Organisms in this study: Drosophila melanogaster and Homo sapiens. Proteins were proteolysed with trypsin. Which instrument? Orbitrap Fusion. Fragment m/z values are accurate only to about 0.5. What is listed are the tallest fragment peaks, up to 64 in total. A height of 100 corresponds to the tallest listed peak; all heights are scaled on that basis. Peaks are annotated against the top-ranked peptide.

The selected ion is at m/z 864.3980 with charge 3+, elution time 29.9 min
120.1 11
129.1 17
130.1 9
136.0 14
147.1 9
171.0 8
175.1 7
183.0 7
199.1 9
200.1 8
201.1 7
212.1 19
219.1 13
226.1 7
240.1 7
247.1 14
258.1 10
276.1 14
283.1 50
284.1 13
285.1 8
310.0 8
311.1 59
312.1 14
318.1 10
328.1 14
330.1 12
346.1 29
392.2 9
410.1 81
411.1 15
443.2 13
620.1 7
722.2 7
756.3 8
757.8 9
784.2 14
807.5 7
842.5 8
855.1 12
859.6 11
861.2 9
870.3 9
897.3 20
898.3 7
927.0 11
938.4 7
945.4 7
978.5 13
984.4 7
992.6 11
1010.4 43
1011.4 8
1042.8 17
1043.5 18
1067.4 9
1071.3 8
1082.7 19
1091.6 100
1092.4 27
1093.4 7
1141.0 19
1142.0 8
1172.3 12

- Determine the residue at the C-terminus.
  Lysine (K).

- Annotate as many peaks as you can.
  147.1	y1
276.1	y2
620.1	y5
897.3	y7
984.4	y8
1071.3	y9
1172.3	y10
870.3	y15++
927.0	y16++
992.6	y17++
1091.6	y19++
1141.0	y20++
311.1	b2
410.1	b3
129.1	y1-H2O
258.1	y2-H2O
283.1	a2
392.2	b3-H2O or y6++
120.1	immonium F
136.0	immonium Y
411.1	b3 isotope
898.3	y7 isotope

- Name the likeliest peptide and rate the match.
  M[+15.9949]YVPTMIFGHLLTSSNYNDDEK, high, 99%

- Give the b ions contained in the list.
  b2 and b3.

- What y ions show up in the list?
  y1, y2, y5, y7, y8, y9, y10, y15, y16, y17, y19 and y20.

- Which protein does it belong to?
  DNA topoisomerase 2 (Top2, P15348, Drosophila melanogaster), residues 116 to 137.